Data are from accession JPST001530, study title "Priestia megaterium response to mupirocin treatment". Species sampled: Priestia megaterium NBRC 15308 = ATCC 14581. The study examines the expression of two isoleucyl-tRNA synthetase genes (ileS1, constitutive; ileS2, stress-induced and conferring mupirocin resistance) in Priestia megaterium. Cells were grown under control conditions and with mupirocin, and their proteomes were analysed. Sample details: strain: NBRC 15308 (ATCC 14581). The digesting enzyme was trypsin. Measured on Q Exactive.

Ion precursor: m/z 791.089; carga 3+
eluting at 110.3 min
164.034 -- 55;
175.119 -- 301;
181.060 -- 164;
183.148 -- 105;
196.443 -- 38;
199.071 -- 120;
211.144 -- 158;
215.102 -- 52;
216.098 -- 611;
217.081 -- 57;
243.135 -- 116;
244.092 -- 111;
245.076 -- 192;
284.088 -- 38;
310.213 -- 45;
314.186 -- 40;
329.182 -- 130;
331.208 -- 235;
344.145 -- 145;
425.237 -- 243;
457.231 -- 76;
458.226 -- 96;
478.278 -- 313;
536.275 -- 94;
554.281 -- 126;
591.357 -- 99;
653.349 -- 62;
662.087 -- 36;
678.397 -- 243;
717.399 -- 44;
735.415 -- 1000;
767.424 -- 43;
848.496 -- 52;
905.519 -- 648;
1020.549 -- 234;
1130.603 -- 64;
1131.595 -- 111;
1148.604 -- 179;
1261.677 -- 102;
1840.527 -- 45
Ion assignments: 175.119 -> y1 | 331.208 -> y3 | 478.278 -> y4 | 591.357 -> y5 | 678.397 -> y6 | 735.415 -> y7 | 848.496 -> y8 | 905.519 -> y9 | 1020.549 -> y10 | 1148.604 -> y11 | 1261.677 -> y12 | 216.098 -> b2 | 329.182 -> b3 | 458.226 -> b4 | 767.424 -> b7 | 314.186 -> y3-NH3 | 717.399 -> y7-H2O | 1130.603 -> y11-H2O | 199.071 -> b2-NH3 | 183.148 -> int. PL-CO | 211.144 -> int. PL | 215.102 -> int. VD | 217.081 -> int. DE-CO | 243.135 -> int. IE | 244.092 -> int. QD | 245.076 -> int. DE | 310.213 -> int. PLV | 344.145 -> int. VDE | 425.237 -> int. PLVD | 457.231 -> int. LVDE | 554.281 -> int. PLVDE | 653.349 -> int. PLVDEV
Call: SQIEPLVDEVIQDGLGSLFGVR (prob. 0.99)
Calculated monoisotopic mass: 2370.2431 Da; Bond coverage: 15 of 21; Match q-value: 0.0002; Protein match: Peptidase M20/M25/M40 family protein (BG04_1821, A0A0B6AHN0); Location: 31-52; Organism: Priestia megaterium; Observed mass: 2370.245 Da